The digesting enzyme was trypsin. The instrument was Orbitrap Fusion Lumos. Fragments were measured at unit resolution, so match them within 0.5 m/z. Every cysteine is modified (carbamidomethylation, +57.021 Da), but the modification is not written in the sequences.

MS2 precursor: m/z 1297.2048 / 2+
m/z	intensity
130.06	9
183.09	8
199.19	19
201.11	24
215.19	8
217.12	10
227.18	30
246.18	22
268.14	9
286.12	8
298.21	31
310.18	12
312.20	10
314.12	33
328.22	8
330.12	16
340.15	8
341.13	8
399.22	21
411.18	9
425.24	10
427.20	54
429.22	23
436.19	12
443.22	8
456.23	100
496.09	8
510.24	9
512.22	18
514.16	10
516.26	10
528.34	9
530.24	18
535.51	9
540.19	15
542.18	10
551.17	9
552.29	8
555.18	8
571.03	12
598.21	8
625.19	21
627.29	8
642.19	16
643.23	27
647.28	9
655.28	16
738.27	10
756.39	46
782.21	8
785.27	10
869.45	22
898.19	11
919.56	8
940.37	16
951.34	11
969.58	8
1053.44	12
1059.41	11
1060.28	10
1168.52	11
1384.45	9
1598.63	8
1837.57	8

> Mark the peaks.
- 130.06: y_1-NH3
- 199.19: a_2
- 227.18: b_2
- 246.18: y_2
- 298.21: b_3
- 341.13: y_3-H2O
- 399.22: a_4
- 427.20: b_4
- 456.23: y_4
- 512.22: a_5
- 540.19: b_5
- 571.03: y_5
- 625.19: y_6-NH3
- 627.29: a_6
- 642.19: y_6
- 655.28: b_6
- 738.27: b_7-H2O or y_7-H2O
- 756.39: y_7 or b_7
- 869.45: y_8
- 919.56: y_18++
- 940.37: y_9
- 1053.44: y_10
- 1168.52: y_11
- 1384.45: y_13
- 1598.63: y_15

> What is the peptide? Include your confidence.
LIAELDTPAATLSEDLALNADPLVK (confident, 99%)

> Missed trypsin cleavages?
There are none.

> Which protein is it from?
Uncharacterized protein (SPN3US_0252, G5DEZ5), residues 13 to 37.